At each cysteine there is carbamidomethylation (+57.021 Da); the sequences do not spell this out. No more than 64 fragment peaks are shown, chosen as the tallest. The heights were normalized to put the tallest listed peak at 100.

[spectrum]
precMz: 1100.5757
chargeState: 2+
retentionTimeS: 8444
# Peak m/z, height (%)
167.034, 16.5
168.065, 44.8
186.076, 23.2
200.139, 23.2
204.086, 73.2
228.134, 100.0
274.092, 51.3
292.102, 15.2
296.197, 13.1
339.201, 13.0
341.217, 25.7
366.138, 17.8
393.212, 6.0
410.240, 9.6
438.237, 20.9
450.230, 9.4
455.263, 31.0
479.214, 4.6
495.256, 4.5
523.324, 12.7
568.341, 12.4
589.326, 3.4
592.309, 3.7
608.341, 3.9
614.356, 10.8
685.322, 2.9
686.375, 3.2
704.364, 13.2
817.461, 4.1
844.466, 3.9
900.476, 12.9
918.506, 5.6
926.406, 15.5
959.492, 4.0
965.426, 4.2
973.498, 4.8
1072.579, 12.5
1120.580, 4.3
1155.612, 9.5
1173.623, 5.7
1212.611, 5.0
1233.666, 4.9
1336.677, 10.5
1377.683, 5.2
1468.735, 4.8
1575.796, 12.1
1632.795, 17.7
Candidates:
- INLNLGPTPIQIHDLTYMF: probable, 90%
Calculated mass: 2199.1398 Da
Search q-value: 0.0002
Observed mass: 2199.137 Da
Cleavage: one end was not made by the enzyme
Stretches of unproven order: I1-N2, P7-T8, P9-I12, H13-F19
Peaks accounted for: 926.406 [y7], 1377.683 [y11], 1575.796 [y13], 1632.795 [y14], 228.134 [b2], 341.217 [b3], 455.263 [b4], 568.341 [b5], 438.237 [b4-NH3], 608.341 [b6-NH3], 200.139 [a2], 339.201 [internal-PIQ]

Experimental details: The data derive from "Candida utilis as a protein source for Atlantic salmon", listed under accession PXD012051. Organism(s): Salmo salar. The sample: material: blood plasma. The peptides result from digestion with trypsin. The measurements were made on Q Exactive.